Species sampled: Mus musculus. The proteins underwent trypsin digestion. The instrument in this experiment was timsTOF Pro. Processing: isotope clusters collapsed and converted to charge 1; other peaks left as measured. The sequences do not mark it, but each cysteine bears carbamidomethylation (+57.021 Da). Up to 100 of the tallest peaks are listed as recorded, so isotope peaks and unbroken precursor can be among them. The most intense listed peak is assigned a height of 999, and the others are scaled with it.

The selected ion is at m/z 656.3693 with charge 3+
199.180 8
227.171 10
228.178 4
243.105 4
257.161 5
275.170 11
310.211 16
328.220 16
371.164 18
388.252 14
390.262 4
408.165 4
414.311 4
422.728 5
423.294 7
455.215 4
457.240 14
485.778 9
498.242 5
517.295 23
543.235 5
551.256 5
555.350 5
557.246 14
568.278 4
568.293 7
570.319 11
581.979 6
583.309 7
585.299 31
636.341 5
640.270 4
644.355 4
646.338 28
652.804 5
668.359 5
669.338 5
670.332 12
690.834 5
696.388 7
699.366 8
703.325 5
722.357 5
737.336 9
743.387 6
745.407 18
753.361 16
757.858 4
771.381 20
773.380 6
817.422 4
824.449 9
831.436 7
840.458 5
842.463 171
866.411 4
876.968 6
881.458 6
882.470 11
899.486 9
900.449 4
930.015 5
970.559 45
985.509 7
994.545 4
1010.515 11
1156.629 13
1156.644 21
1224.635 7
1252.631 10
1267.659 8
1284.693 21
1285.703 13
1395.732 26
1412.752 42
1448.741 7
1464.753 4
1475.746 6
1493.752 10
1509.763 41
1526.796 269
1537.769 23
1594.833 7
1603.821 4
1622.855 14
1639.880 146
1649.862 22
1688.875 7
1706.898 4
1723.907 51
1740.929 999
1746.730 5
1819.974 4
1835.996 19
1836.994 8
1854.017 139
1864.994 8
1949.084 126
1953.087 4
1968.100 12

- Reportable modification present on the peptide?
  No modification to report.

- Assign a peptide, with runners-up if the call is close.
    LITINQQWKPVEELQK - almost certain

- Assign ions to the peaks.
  y14 = 1740.929 | y12 = 1526.796 | y7 = 842.463 | y13 = 1639.880 | y15 = 1854.017 | y14-NH3 = 1723.907 | y8 = 970.559 | y11 = 1412.752 | y12-NH3 = 1509.763 | y5 = 646.338 | y11-NH3 = 1395.732 | y4 = 517.295 | y10 = 1284.693 | y15-H2O = 1835.996 | y6 = 745.407 | int(NQQ) = 371.164 | b3-H2O = 310.211 | b3 = 328.220 | y3 = 388.252 | int(TINQ) = 457.240 | y13-NH3 = 1622.855 | int(NQQW) = 557.246 | y9 = 1156.629 | y10 13C = 1285.703 | y2 = 275.170 | y9-NH3^2 = 570.319 | b2 = 227.171 | y8^2 = 485.778 | y7-H2O = 824.449 | y15-H2O 13C = 1836.994 | a2 = 199.180 | y10-NH3 = 1267.659 | b4-H2O = 423.294 | b5 = 555.350 | y2-H2O = 257.161 | int(PVEE) = 455.215

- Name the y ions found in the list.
  y2, y3, y4, y5, y6, y7, y8, y9, y10, y11, y12, y13, y14 and y15.